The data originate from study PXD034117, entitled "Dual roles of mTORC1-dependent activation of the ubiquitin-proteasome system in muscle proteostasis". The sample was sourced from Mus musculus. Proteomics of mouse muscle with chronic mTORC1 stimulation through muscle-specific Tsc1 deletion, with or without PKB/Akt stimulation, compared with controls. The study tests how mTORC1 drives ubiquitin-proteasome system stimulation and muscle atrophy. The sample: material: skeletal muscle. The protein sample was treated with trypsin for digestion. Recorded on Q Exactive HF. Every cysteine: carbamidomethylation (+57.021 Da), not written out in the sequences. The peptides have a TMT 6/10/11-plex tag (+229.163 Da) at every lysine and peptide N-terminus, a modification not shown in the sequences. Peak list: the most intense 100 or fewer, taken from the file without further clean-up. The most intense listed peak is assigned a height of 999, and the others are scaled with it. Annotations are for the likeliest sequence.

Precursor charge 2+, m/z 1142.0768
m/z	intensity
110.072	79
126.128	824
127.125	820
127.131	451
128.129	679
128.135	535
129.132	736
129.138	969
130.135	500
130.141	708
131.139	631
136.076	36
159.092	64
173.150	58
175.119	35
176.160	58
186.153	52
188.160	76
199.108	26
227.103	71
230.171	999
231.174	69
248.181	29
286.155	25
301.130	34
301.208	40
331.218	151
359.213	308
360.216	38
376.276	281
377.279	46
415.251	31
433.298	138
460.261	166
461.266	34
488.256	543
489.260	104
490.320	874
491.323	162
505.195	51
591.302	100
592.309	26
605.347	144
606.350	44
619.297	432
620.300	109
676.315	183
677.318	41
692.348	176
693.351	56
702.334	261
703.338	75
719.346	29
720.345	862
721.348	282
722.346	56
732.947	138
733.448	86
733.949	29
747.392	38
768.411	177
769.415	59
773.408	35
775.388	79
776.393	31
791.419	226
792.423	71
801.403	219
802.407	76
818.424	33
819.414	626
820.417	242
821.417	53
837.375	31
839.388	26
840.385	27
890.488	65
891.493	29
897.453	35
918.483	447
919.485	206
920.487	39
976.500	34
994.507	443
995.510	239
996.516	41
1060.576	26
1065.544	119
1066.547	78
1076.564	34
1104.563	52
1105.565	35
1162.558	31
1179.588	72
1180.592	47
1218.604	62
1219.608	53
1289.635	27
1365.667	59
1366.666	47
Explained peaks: 126.13 -> reporter; 127.13 -> reporter; 127.13 -> reporter; 128.13 -> reporter; 128.14 -> reporter; 129.13 -> reporter; 129.14 -> reporter; 130.14 -> reporter; 130.14 -> reporter; 131.14 -> reporter; 136.08 -> imm. Y; 159.09 -> imm. W; 199.11 -> int. PE-28; 227.10 -> int. PE; 230.17 -> whole tag; 231.17 -> whole tag M+1; 286.16 -> int. VW; 301.13 -> int. WN; 331.22 -> a1; 359.21 -> b1; 360.22 -> b1 M+1; 376.28 -> y1; 377.28 -> y1 M+1; 433.30 -> y2; 460.26 -> a2; 461.27 -> a2 M+1; 488.26 -> b2; 489.26 -> b2 M+1; 490.32 -> y3; 491.32 -> y3 M+1; 505.20 -> int. PEYD; 591.30 -> a3; 592.31 -> a3 M+1; 605.35 -> y4; 606.35 -> y4 M+1; 619.30 -> b3; 620.30 -> b3 M+1; 692.35 -> a4; 693.35 -> a4 M+1; 702.33 -> b4-18; 703.34 -> b4-18 M+1; 720.35 -> b4; 721.35 -> b4 M+1; 722.35 -> b4 M+2; 768.41 -> y5; 769.42 -> y5 M+1; 791.42 -> a5; 792.42 -> a5 M+1; 801.40 -> b5-18; 802.41 -> b5-18 M+1; 819.41 -> b5; 820.42 -> b5 M+1; 821.42 -> b5 M+2; 890.49 -> a6; 891.49 -> a6 M+1; 897.45 -> y6; 918.48 -> b6; 919.49 -> b6 M+1; 920.49 -> b6 M+2; 976.50 -> y7-18; 994.51 -> y7; 995.51 -> y7 M+1; 996.52 -> y7 M+2; 1065.54 -> y8; 1066.55 -> y8 M+1; 1076.56 -> a7; 1104.56 -> b7; 1105.57 -> b7 M+1; 1162.56 -> y9-17; 1179.59 -> y9; 1180.59 -> y9 M+1; 1218.60 -> b8; 1219.61 -> b8 M+1; 1289.64 -> b9; 1365.67 -> y10; 1366.67 -> y10 M+1
What it could be:
  EEMTVVWNAPEYDGGK [confident, 99%]
Mods: only the fixed ones; Chemical formula: C96[13C]8H157N21[15N]2O32S; Monoisotopic mass: 2282.1295 Da; Precursor mass error: +4.2 ppm; Intensity explained: 93%; Bonds covered: 15 of 15; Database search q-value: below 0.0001; Protein: Titin (Ttn, A2ASS6); Organism: Mus musculus